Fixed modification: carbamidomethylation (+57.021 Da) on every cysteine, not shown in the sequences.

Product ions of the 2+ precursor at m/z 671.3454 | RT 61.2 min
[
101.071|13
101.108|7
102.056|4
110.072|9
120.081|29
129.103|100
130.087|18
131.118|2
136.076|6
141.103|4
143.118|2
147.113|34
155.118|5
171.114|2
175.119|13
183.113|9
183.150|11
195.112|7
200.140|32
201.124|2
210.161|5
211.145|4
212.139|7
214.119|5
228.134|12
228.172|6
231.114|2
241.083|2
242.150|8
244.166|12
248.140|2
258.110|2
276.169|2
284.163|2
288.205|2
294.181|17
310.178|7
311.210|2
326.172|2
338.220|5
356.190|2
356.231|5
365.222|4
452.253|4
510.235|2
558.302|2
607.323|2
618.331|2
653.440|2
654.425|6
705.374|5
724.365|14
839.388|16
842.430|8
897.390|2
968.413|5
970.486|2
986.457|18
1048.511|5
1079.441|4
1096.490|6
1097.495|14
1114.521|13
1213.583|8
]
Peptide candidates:
* KVQFDGTNSAFK (0.99)
PTMs: none; Source protein: Cytoskeleton-associated protein 2 (CKAP2, Q8WWK9); Organism: Homo sapiens
Ions assigned: [(147.113, "y1 +K"), (294.181, "y2 +F"), (365.222, "y3 +A"), (452.253, "y4 +S"), (724.365, "y7 +GTN"), (839.388, "y8 +D"), (986.457, "y9 +F"), (1114.521, "y10 +Q"), (1213.583, "y11 +V"), (228.172, "b2 +KV"), (356.231, "b3 +Q"), (618.331, "b5 +FD"), (1048.511, "b10"), (129.103, "y1-H2O"), (130.087, "y1-NH3"), (276.169, "y2-H2O"), (1096.490, "y10-H2O"), (1097.495, "y10-NH3"), (210.161, "b2-H2O"), (211.145, "b2-NH3"), (338.220, "b3-H2O"), (101.108, "a1"), (200.140, "int(VQ-CO)"), (228.134, "int(VQ)"), (101.071, "imm Q"), (120.081, "imm F")]

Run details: Sample: Homo sapiens. Protease used: trypsin. These are HCD spectra.